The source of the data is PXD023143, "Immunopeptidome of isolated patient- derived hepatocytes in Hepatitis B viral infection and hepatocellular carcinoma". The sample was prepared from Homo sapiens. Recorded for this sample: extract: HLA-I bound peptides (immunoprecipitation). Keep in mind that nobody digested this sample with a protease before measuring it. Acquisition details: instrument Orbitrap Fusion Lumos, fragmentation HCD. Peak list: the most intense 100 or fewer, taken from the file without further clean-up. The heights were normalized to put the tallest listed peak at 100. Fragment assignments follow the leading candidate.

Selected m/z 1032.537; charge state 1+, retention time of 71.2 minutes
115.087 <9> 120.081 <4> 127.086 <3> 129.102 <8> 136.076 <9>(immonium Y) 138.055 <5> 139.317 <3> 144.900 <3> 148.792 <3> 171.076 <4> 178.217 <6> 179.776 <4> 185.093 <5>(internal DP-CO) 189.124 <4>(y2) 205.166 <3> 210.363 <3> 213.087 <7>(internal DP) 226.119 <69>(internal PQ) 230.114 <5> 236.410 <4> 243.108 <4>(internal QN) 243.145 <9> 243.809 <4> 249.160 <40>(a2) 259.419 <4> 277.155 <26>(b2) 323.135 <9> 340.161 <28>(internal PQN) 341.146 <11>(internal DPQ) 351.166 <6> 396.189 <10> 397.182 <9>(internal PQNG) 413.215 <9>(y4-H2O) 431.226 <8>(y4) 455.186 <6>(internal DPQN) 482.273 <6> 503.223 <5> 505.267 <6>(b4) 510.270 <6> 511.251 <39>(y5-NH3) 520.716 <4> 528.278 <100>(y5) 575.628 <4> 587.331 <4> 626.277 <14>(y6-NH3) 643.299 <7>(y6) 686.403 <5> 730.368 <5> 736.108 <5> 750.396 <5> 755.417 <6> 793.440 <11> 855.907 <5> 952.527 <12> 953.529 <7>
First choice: YIIDPQNGL
Reliability: 99%
Mods: none
Formula: C47H73N11O15
Theoretical neutral mass: 1031.5288 Da
Source protein: SNF-related serine/threonine-protein kinase (SNRK, Q9NRH2)
Protein positions: 664-672
Taxon: Homo sapiens
Stretches of unproven order: Y1-I2, Q6-N7, G8-L9